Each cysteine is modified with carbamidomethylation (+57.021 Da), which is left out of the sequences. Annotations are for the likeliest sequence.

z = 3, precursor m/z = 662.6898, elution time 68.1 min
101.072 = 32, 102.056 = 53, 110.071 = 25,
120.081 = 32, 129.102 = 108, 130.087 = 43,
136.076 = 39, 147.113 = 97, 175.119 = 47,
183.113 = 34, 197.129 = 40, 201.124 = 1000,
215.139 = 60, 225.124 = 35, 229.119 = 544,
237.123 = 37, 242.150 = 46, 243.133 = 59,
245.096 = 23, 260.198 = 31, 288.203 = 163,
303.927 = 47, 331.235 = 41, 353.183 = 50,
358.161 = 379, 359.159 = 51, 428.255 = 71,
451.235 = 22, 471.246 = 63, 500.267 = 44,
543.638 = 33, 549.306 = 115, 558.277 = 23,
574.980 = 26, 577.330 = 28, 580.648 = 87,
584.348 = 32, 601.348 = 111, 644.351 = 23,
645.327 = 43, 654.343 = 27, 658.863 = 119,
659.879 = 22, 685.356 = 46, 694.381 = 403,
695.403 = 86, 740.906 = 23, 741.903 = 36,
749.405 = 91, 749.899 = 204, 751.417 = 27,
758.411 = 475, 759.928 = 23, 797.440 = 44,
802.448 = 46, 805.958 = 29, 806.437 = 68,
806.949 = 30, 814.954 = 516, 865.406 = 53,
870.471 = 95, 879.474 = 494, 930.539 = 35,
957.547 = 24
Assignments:
201.124,a2
229.119,b2
814.954,y15++
879.474,y16++
758.411,y14++
694.381,y13++
358.161,b3
749.899,y14-NH3++
658.863,y12++
601.348,y11++
129.102,y1-H2O
147.113,y1
870.471,y16-H2O++
749.405,y14-H2O++
806.437,y15-NH3++
471.246,b4
215.139,LE-CO internal
243.133,LE internal
102.056,immonium E
802.448,y7
242.150,LQ internal
130.087,y1-NH3
331.235,y3
225.124,LE-H2O internal
930.539,y8
543.638,y15+++
101.072,immonium Q
260.198,y2
Putative IDs:
  DLELQADSAIKGREEAIK | 0.99
PTMs: none; Chemical formula: C84H144N24O31; Monoisotopic mass: 1985.0429 Da; Intensity explained: 77%; Bonds covered: 11 of 17; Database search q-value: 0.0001; Organism: Mus musculus

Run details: The sample was sourced from Mus musculus. Recorded for this sample: genotype: wild type; health: healthy. The digest was prepared with trypsin. Instrument and fragmentation method: Q Exactive HF-X, HCD.